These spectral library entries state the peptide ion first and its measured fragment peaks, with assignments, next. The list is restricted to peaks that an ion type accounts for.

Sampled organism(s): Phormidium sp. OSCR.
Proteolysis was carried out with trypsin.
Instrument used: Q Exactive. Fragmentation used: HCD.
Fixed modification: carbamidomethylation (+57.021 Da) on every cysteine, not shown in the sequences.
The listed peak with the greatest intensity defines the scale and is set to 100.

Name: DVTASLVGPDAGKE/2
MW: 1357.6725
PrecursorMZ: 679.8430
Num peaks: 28
145.097 8 int. TA-CO
173.092 11 int. TA
186.123 14 int. GK
187.107 85 a2
201.123 7 int. VT
215.102 44 b2
242.112 10 int. TAS-H2O
254.149 7 int. VGP
260.124 10 int. TAS
276.154 12 y2
298.139 37 b3-H2O
316.150 24 b3
333.177 15 y3
341.145 7 int. GPDA
369.176 30 b4-H2O
387.186 10 b4
404.214 18 y4
456.209 16 b5-H2O
469.239 10 int. PDAGK
474.218 9 b5
569.292 18 b6-H2O
616.292 29 y6
673.314 100 y7
772.383 53 y8
885.465 16 y9
972.500 37 y10
1043.540 18 y11
1144.586 14 y12
Confidence: 99%

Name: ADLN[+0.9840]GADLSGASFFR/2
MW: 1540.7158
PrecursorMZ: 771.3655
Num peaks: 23
120.081 55 Imm-F
159.076 24 a2
175.119 54 y1
187.071 46 b2
201.123 26 int. LS
216.098 18 int. SGA
229.118 30 int. DL
244.093 24 int. N[+0.9840]GA
286.140 17 int. LN[+0.9840]G
300.155 24 b3
322.187 15 y2
359.119 38 int. N[+0.9840]GAD
454.192 16 b5-H2O
469.256 17 y3
472.203 24 b5
556.288 29 y4
678.330 16 y13++
684.346 70 y6
884.462 72 y8
999.489 100 y9
1070.522 38 y10
1127.547 50 y11
1242.575 90 y12
Confidence: 99%

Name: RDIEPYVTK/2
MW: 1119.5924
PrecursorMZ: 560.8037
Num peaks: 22
84.045 5 Imm-E-H2O
84.081 47 Imm-K-NH3
86.097 33 Imm-L/I
129.102 85 y1-H2O
130.086 39 y1-NH3
136.076 42 Imm-Y
147.113 58 y1
173.128 16 int. VT-CO
183.112 7 int. VT-H2O
201.123 17 int. VT
230.149 24 y2-H2O
248.160 100 y2
306.161 6 b5++
347.229 14 y3
360.193 6 int. PYV
514.262 49 b4
607.342 7 y5
611.312 17 b5
774.377 68 b6
845.448 40 a7
873.445 55 b7
974.491 7 b8
Confidence: 99%

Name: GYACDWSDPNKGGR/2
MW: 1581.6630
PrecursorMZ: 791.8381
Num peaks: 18
136.076 32 Imm-Y
175.118 4 y1
193.097 35 a2
221.091 29 b2
232.075 5 int. AC
276.064 8 int. CD
289.162 21 y3
292.130 16 b3
347.102 16 int. ACD
628.353 100 y6
646.277 9 y11++
681.790 5 y12++
743.376 11 y7
830.408 33 y8
955.331 5 b8
1016.493 28 y9
1131.515 20 y10
1291.554 8 y11
Confidence: 99%